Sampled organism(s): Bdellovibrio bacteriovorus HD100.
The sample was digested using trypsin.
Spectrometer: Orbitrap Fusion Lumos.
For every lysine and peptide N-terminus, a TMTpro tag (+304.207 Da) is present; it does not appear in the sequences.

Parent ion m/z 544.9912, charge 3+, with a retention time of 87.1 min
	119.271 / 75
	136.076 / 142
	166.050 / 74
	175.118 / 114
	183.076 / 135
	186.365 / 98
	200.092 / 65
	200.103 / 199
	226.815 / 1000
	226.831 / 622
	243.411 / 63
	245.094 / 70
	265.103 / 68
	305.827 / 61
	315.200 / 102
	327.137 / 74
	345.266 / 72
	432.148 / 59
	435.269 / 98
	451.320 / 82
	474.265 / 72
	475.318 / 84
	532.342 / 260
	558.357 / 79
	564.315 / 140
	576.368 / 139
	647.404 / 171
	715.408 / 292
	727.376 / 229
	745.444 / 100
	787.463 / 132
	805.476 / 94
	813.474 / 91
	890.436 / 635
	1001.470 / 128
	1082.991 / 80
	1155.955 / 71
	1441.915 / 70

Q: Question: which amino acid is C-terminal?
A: Arginine, written R.

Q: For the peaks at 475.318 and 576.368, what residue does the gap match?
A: Gap: 101.050 | Match: threonine (T) | Residue mass: 101.048

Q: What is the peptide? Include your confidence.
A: GLTAASLGALLEGR
P(correct): 99%

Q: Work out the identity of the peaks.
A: 175.118 y1; 474.265 y4; 475.318 b2; 558.357 b3-H2O; 576.368 b3; 647.404 b4; 715.408 y7; 787.463 b6-H2O; 805.476 b6

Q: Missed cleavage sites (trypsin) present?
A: Zero.

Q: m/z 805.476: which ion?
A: The ion observed at m/z 805.476 is b6. It represents the first 6 residues (GLTAAS), charge 1+.

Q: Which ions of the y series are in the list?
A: y1, y4 and y7.

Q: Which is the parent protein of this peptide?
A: CTP synthase (pyrG, Q6MPP0), residues 19 to 32.